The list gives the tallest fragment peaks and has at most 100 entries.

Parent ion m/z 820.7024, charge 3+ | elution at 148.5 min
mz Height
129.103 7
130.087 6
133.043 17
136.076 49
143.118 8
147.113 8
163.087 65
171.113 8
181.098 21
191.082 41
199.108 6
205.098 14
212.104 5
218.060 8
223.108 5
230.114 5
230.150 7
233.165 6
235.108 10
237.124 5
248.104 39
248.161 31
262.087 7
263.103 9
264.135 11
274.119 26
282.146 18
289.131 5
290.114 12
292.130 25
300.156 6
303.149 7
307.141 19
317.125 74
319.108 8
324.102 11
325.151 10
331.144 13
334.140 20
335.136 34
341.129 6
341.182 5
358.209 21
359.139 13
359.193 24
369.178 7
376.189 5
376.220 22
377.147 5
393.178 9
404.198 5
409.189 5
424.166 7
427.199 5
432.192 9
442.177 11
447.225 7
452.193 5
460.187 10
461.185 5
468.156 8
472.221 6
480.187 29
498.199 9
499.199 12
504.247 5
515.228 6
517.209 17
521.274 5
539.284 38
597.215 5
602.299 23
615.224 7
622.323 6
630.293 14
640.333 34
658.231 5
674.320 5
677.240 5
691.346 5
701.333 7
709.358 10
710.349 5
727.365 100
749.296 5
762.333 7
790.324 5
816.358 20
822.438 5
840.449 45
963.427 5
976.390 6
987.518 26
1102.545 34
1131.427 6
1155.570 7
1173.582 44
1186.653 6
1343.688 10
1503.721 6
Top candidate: [Carbamyl]-FGSYC[Carbamidomethyl]PTTC[Carbamidomethyl]GIADFLSTYQTK
Probability correct: 90%
Mods: carbamylation on the N-terminus, carbamidomethylation on C5 and carbamidomethylation on C9 | Explained intensity: 80% | Protein match: Fibrinogen gamma chain (FGG, P02679) | Taxon: Homo sapiens | Order taken from the database: P6-T8, G10-I11
Fragment ions:
ion	m/z
y6	727.365
b3-H2O	317.125
a1	163.087
immonium Y	136.076
y7	840.449
y10	1173.582
b1	191.082
b2	248.104
y4	539.284
y9	1102.545
b3	335.136
y5	640.333
y2	248.161
b4-H2O	480.187
y8	987.518
int(YQ)	292.130
y3-NH3	359.193
y3	376.220
int(PT-H2O)	181.098
y3-H2O	358.209
int(ADF)	334.140
a3	307.141
int(PTT-H2O)	282.146
int(PTTC[Carbamidomethyl]G)	517.209
immonium C(cam)	133.043
int(PTTC[Carbamidomethyl]GI)	630.293
int(C[Carbamidomethyl]GI)	331.144
int(C[Carbamidomethyl]PT)	359.139
int(YQ-CO)	264.135
int(YC[Carbamidomethyl])	324.102
y12	1343.688
int(C[Carbamidomethyl]PTT)	460.187
int(DF-CO)	235.108
y6-H2O	709.358
int(DF)	263.103
b4	498.199
int(TC[Carbamidomethyl]GI)	432.192
int(TYQ)	393.178
int(GI)	171.113
int(TC[Carbamidomethyl]G)	319.108
y1	147.113
int(GSYC[Carbamidomethyl])	468.156
int(GI-CO)	143.118
int(C[Carbamidomethyl]G)	218.060
y2-H2O	230.150
y1-H2O	129.103
int(TC[Carbamidomethyl])	262.087
y10-H2O	1155.570
int(IADF)	447.225
int(PTT)	300.156
int(C[Carbamidomethyl]PT-H2O)	341.129
y1-NH3	130.087
int(PT)	199.108
y5-H2O	622.323
y13	1503.721
int(QT-H2O)	212.104
y7-H2O	822.438
y4-H2O	521.274
int(QT)	230.114
int(DFL)	376.189
b5	658.231

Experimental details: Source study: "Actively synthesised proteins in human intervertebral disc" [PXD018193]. The sample originates from Homo sapiens. The study examines newly synthesised proteins in human intervertebral disc tissue to compare young (scoliosis surgery) and aged degenerated discs. Nucleus pulposus and annulus fibrosus explants were cultured ex vivo with heavy arginine and lysine so that only newly made proteins carry the label. Conditions of this sample: material: nucleus pulposus; treatment: ex vivo explant culture with heavy arginine and lysine in hypoxia (1% oxygen); time: 7 days; medium: arginine- and lysine-free alpha-MEM with 10% dialysed FBS, Arg6 and Lys4. Cleaved with trypsin. Instrument: Orbitrap Fusion Lumos; fragmentation: HCD.